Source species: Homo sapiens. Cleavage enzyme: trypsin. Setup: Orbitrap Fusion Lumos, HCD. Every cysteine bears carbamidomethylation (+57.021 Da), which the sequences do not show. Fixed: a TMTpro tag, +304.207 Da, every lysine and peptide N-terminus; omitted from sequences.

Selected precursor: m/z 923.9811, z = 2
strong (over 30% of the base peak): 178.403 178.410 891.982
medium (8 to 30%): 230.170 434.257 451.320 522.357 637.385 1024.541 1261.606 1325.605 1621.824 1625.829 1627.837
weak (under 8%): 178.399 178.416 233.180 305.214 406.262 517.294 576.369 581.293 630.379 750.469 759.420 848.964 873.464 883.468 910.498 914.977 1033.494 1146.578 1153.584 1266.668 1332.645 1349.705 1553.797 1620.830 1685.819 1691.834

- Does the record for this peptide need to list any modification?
  Yes. Modification list: oxidation on M2.

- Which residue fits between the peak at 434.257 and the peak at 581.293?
  The residue mass of methionine (M) with oxidation is 147.035, which matches the gap of 147.036.

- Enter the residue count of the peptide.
  The peptide is 10 residues long.

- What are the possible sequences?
  - EM(ox)IENCLDAK [99%]

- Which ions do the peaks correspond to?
  305.21 (whole tag) | 406.26 (a1) | 434.26 (b1) | 451.32 (y1) | 517.29 (b2-CH4SO) | 522.36 (y2) | 581.29 (b2) | 630.38 (b3-CH4SO) | 637.39 (y3) | 750.47 (y4) | 759.42 (b4-CH4SO) | 873.46 (b5-CH4SO) | 891.98 (precursor-CH4SO++) | 910.50 (y5) | 914.98 (precursor-H2O++) | 1024.54 (y6) | 1033.49 (b6-CH4SO) | 1146.58 (b7-CH4SO) | 1153.58 (y7) | 1261.61 (b8-CH4SO) | 1266.67 (y8) | 1325.61 (b8) | 1332.65 (b9-CH4SO) | 1349.71 (y9-CH4SO)

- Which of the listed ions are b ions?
  b1, b2 and b8.